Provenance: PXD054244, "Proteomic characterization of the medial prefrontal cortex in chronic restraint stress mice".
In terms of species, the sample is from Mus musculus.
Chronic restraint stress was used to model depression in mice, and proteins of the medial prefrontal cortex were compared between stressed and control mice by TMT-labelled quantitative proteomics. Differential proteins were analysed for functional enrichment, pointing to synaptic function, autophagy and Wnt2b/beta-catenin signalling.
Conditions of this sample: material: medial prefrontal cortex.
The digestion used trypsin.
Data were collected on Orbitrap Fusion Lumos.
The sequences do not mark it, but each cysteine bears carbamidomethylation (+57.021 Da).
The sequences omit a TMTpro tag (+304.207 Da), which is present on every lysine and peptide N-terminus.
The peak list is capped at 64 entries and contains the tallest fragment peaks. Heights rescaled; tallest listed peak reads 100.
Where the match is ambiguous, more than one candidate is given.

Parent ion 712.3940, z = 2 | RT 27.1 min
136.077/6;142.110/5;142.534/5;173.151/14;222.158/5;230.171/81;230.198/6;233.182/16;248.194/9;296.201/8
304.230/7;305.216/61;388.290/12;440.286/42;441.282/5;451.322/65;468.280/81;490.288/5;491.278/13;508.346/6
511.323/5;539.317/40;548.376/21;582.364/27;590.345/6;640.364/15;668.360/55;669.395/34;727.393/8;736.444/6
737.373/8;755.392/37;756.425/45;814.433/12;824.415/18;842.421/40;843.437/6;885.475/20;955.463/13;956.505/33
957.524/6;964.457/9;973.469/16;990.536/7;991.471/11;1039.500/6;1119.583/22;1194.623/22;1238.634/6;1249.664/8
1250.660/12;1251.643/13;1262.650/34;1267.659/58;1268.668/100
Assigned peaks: 468.280: b1, 451.322: y1, 305.216: whole tag, 668.360: b3, 756.425: y4, 440.286: a1, 842.421: b5, 539.317: b2, 755.392: b4, 669.395: y3, 956.505: y6, 582.364: y2, 885.475: y5, 824.415: b5-H2O, 973.469: b6, 640.364: a3, 955.463: b6-H2O, 814.433: a5, 727.393: a4, 136.077: imm. Y, 511.323: a2
Rank 1: YAESSMK
P(correct): 99%
PTMs: only the fixed ones
Monoisotopic mass: 1422.7674 Da
Precursor mass error: +4.2 ppm
Share of listed intensity explained: 55%
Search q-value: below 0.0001
Observed mass: 1422.773 Da
Order not fixed by the main ion series: none